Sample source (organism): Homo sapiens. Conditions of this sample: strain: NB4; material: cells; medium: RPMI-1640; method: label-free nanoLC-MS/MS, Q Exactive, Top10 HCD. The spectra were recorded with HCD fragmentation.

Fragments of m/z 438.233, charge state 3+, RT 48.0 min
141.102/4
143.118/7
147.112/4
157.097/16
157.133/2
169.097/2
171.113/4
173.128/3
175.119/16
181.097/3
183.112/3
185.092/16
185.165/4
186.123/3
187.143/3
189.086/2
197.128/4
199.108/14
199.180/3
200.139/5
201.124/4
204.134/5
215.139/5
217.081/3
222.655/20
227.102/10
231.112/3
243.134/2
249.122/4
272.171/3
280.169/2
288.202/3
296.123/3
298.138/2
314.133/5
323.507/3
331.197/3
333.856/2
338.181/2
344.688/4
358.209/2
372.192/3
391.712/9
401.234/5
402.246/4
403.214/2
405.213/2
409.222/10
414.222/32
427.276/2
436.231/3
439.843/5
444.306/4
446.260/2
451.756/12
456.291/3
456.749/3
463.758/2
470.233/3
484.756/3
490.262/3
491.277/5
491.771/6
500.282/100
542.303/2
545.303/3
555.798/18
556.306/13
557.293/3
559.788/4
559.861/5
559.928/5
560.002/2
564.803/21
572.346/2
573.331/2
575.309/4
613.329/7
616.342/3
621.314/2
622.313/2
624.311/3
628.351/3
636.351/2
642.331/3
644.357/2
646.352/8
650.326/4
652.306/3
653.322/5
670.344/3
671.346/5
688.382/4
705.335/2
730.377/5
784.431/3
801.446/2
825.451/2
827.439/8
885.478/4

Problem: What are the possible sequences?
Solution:
1. SPEPTLEDIRR [confident]

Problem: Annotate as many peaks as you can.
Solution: a2 157.10 | int PT-28 171.11 | y1 175.12 | int PT-18 181.10 | b2 185.09 | int TL-28 187.14 | int TL-18 197.13 | int PT 199.11 | int TL 215.14 | y3^2+ 222.66 | int PE 227.10 | int LE 243.13 | y4^2+ 280.17 | b3-18 296.12 | b3 314.13 | y8^3+ 333.86 | y5^2+ 344.69 | y6^2+ 401.23 | y10^3+ 409.22 | y3-17 427.28 | y3 444.31 | y7^2+ 451.76 | y8-18^2+ 491.28 | y8-17^2+ 491.77 | y8^2+ 500.28 | y4-17 542.30 | y9-18^2+ 555.80 | y9^2+ 564.80 | y10^2+ 613.33 | y5-17 671.35 | y6-17 784.43 | y7-17 885.48